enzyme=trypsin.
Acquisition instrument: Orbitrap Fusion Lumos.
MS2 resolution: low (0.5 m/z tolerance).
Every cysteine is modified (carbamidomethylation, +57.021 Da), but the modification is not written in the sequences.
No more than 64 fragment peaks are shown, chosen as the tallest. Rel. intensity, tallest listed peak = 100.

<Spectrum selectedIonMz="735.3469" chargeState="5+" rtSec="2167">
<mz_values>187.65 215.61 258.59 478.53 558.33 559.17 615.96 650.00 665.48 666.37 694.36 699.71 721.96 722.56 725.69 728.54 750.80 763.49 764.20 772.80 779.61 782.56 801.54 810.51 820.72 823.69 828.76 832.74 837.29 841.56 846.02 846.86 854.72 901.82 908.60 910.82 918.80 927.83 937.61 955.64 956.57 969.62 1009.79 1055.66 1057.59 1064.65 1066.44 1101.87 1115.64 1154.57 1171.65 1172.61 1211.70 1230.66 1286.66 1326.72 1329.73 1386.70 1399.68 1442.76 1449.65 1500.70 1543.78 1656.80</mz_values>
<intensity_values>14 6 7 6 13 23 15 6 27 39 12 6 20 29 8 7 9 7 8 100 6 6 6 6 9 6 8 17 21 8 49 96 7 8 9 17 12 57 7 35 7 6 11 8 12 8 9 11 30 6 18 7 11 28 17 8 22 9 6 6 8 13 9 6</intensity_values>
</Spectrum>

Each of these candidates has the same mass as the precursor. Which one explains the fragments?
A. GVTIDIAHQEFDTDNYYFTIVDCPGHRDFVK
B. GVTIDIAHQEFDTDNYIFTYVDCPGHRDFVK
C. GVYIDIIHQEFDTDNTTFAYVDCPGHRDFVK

Option A: GVTIDIAHQEFDTDNYYFTIVDCPGHRDFVK.

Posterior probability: 99%
Fragment assignments:
  478.53 y8++
  558.33 y9++
  615.96 y10++
  665.48 y11++
  721.96 y12++
  772.80 y13++
  779.61 a8
  801.54 y6
  828.76 b15++
  841.56 y7-NH3
  846.02 y14++
  910.82 b16++
  927.83 y15++
  937.61 y8-H2O
  955.64 y8
  956.57 y8 isotope
  1064.65 b10
  1066.44 y17++
  1101.87 y27+++
  1115.64 y9
  1211.70 b11
  1230.66 y10
  1326.72 b12
  1329.73 y11
  1442.76 y12
  1543.78 y13
  1656.80 b15